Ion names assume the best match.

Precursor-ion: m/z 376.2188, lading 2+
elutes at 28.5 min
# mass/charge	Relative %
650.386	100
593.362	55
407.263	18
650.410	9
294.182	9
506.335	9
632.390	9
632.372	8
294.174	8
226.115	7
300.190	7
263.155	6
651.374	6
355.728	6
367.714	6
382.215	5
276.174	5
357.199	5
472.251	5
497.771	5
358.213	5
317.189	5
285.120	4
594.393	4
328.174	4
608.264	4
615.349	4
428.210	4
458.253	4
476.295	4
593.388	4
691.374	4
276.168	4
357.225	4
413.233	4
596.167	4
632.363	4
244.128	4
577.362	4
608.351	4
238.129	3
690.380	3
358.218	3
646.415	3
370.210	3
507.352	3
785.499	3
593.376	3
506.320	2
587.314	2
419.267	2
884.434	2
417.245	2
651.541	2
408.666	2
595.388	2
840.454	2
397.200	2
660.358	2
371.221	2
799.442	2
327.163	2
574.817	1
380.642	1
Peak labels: 294.18 y2 | 407.26 y3 | 506.34 y4 | 593.36 y5 | 650.39 y6 | 458.25 b5 | 276.17 y2-H2O | 632.37 y6-H2O | 317.19 y6-NH3(2+) | 327.16 b4-H2O | 587.31 b6-H2O | 367.71 parent-NH3(2+) | 226.12 int GSV-H2O | 244.13 int GSV | 300.19 int SVI
Proposed peptide: TGSVIFK
Conf.: 99%
Lower-ranked matches: none
Mods: none
Chemical formula: C35H58N8O10
Calculated mass: 750.4276 Da
Intensity explained: 56%
Bond coverage: 5 of 6
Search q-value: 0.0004
From protein: Tetrahedral aminopeptidase (NEF87_002436, A0ABY6HRL5)
Organism: Candidatus Lokiarchaeum
Observed mass: 750.423 Da

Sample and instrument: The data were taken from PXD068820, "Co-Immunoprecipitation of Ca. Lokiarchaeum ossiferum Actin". Taxon: Candidatus Lokiarchaeum ossiferum. Conditions of this sample: material: formaldehyde-crosslinked cell lysate; treatment: anti-Lokiactin antibody pull-down; extract: immunoprecipitation, on-bead digest. The proteins had been digested by trypsin. Spectra from timsTOF HT.